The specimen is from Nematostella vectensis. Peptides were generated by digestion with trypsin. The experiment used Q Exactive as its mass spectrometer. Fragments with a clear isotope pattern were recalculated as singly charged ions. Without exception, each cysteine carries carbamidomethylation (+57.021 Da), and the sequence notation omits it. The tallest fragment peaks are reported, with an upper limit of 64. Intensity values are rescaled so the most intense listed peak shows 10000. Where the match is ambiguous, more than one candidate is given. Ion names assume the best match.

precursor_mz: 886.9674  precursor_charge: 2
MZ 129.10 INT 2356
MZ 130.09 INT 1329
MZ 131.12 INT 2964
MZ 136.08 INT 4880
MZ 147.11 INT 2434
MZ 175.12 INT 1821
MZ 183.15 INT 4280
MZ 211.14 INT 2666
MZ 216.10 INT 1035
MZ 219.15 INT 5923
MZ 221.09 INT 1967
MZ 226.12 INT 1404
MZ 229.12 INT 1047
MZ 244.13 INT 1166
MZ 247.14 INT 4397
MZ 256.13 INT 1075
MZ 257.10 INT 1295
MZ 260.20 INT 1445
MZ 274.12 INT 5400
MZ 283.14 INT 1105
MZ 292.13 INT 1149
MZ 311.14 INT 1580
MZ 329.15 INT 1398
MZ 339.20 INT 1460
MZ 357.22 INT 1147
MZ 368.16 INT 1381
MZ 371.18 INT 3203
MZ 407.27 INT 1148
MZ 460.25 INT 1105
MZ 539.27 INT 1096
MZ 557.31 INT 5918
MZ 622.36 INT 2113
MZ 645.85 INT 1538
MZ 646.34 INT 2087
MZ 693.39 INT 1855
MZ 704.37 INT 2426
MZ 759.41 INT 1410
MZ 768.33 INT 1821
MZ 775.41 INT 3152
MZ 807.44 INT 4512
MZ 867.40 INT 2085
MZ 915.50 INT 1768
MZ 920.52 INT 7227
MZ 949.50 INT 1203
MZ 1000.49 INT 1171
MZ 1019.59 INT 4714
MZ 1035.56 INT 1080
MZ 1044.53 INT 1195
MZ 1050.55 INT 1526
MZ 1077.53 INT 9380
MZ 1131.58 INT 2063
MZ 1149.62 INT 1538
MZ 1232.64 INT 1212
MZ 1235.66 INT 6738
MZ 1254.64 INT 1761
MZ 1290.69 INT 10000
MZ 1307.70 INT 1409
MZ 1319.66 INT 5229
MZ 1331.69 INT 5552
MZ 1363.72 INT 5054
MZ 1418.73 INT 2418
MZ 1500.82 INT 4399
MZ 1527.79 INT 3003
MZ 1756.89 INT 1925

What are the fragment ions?
129.10 is y1-H2O+, 130.09 is y1-NH3+, 136.08 is Imm-Y, 147.11 is y1+, 216.10 is internal GAS, 219.15 is a2+, 247.14 is b2+, 260.20 is y2+, 292.13 is internal YGA, 368.16 is internal FYG, 407.27 is y3+, 622.36 is y5+, 693.39 is y6+, 807.44 is y7+, 920.52 is y8+, 1019.59 is y9+, 1235.66 is y11+, 1363.72 is y13+

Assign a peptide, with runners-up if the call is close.
VFYGASEVLNASQFIK
Est. probability: 0.99

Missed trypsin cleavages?
The peptide contains none.

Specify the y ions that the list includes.
y1, y2, y3, y5, y6, y7, y8, y9, y11 and y13.

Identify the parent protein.
Sec1 family domain-containing protein 1 (NEMVEDRAFT_v1g193946, A7SV88), residues 615 to 630.